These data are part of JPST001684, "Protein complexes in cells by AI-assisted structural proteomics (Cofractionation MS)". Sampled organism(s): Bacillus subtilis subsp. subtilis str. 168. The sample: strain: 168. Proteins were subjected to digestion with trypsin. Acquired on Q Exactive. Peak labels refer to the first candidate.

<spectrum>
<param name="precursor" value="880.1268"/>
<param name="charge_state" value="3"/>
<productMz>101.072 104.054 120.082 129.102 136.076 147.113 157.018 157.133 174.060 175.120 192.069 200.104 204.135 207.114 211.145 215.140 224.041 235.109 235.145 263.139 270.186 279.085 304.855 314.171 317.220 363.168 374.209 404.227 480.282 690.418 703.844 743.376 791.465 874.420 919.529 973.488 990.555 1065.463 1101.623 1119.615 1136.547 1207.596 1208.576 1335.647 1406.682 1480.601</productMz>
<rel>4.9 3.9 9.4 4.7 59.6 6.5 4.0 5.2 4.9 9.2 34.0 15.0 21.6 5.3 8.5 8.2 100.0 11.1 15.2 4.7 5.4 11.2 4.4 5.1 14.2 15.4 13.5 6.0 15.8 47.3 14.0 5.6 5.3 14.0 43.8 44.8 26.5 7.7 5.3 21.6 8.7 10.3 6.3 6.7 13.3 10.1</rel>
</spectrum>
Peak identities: 147.113: y1 +K; 204.135: y2 +G; 317.220: y3 +L; 480.282: y4 +Y; 690.418: y6 +PL; 791.465: y7 +T; 919.529: y9 +GA; 990.555: y10 +A; 1119.615: y11 +E; 743.376: b7; 874.420: b8 +M; 973.488: b9 +V; 1136.547: b10 +Y; 1207.596: b11 +A; 1335.647: b12 +Q; 1406.682: b13 +A; 703.844: b13++; 129.102: y1-H2O; 200.104: internal AQ; 207.114: internal YA-CO; 211.145: internal PL; 235.109: internal YA; 235.145: internal VY-CO; 263.139: internal VY; 314.171: internal AIE; 363.168: internal YAQ; 374.209: internal PLY; 101.072: imm Q; 104.054: imm M; 136.076: imm Y
Suggested sequence: IRNSNASMVYAQAIEAGATPLYLGK
ID confidence: 0.99
Could also be: none found
Mods: none
Molecular formula: C116H188N32O36S
Calculated monoisotopic mass: 2637.3585 Da
Explained intensity: 68%
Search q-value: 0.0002
Protein: Molybdopterin molybdenumtransferase (moeA, O31703)
Position in protein: 209-233